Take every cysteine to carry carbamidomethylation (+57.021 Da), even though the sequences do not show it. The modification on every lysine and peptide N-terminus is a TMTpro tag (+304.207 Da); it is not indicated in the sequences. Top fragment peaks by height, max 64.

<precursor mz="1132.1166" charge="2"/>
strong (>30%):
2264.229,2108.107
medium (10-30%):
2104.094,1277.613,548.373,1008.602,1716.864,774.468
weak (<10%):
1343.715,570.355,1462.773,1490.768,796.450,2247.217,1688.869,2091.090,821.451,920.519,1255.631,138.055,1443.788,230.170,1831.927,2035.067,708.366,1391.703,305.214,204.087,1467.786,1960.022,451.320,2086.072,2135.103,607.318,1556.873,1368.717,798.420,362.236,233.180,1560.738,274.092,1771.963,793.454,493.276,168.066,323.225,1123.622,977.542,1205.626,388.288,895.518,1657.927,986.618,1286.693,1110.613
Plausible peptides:
- GMNTLVGYDLVPEPK with a sodium ion in place of a proton (+21.982 Da); the site is not settled [0.90]
Protein's organism: Rattus norvegicus; Neutral mass: 2262.219 Da
Ions assigned: 305.214 whole tag | 362.236 b1+ | 451.320 y1+ | 493.276 b2+ | 548.373 y2+ | 607.318 b3+ | 708.366 b4+ | 793.454 a5+ | 796.450 y4+ | 821.451 b5+ | 895.518 y5+ | 920.519 b6+ | 977.542 b7+ | 1008.602 y6+ | 1123.622 y7+ | 1255.631 b9+ | 1286.693 y8+ | 1343.715 y9+ | 1368.717 b10+ | 1467.786 b11+

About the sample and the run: This sample is of Rattus norvegicus origin. Peptides were generated by digestion with trypsin. MS/MS acquired on Q Exactive HF.